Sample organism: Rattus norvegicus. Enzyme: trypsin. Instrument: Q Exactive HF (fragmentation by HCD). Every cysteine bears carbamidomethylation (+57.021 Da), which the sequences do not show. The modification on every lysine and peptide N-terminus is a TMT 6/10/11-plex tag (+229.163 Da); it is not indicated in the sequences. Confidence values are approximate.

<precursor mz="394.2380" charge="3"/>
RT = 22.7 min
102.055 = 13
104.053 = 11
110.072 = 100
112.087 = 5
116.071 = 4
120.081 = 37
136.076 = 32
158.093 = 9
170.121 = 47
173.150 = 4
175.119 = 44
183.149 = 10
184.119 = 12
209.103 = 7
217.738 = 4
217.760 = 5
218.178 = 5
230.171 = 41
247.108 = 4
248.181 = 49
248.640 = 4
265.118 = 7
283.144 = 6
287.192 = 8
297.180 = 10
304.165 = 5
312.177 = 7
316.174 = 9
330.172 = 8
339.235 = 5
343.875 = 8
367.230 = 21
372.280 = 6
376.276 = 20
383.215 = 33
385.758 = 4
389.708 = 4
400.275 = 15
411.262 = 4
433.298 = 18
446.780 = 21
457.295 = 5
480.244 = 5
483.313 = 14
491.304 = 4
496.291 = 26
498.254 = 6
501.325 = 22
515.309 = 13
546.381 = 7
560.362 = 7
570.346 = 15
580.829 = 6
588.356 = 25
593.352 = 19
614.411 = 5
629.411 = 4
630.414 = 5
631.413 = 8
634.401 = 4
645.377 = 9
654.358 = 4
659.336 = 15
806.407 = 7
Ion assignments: 110.072 = immonium H | 112.087 = immonium R-NH3 | 158.093 = y1-NH3 | 175.119 = y1 | 230.171 = intact tag | 287.192 = b1 | 297.180 = y5++ | 312.177 = y2 | 372.280 = a2 | 383.215 = y3 | 400.275 = b2 | 483.313 = b3-H2O | 501.325 = b3 | 560.362 = a4 | 570.346 = b4-H2O | 588.356 = b4 | 593.352 = y5
Potential peptides: {"GLTSPLAHR": "99%"}
Modifications: only the fixed ones
Elemental formula: C49[13C]4H90N15[15N]O14
Calculated monoisotopic mass: 1179.6927 Da
Error: -0.4 ppm
Bond coverage: 7 of 8
From protein: General transcription factor 3C polypeptide 2 (Gtf3c2, A0A8I6A405)
Location: 911-919
Species: Rattus norvegicus
Precursor neutral mass: 1179.692 Da